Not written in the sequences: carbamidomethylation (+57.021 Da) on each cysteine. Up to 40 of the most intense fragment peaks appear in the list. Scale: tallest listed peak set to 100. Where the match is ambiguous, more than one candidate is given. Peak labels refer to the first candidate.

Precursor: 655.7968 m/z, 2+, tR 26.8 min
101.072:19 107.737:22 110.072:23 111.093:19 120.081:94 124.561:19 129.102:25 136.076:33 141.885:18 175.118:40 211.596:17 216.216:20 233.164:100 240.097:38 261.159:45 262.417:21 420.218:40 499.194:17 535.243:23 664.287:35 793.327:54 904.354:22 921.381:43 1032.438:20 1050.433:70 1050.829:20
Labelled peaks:
- 101.072: Q immonium
- 120.081: F immonium
- 175.118: y1
- 233.164: a2
- 261.159: b2
- 420.218: y4
- 535.243: y5
- 664.287: y6
- 793.327: y7
- 904.354: y8-NH3
- 921.381: y8
- 1050.433: y9
Candidate: LFEQEEDASSR - almost certain
Formula: C54H83N15O23 | Calculated mass: 1309.5786 Da | Mass error: +0.3 ppm | Bond coverage: 7 of 10 | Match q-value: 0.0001 | Organism: Aspergillus brasiliensis | Neutral mass: 1309.579 Da | Residues the ladder does not order: L1-F2, A8-S10

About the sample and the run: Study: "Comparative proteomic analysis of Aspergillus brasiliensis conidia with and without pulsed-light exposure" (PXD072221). The analysed material came from Aspergillus brasiliensis CBS 101740. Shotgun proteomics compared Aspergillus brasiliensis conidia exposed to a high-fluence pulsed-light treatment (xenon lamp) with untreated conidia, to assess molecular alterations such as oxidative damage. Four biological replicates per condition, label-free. Experimental condition: strain: CBS 101740; material: conidia; treatment: untreated control; dose: 0 J/cm2. The enzyme used for digestion was trypsin. These spectra were measured on Q Exactive HF.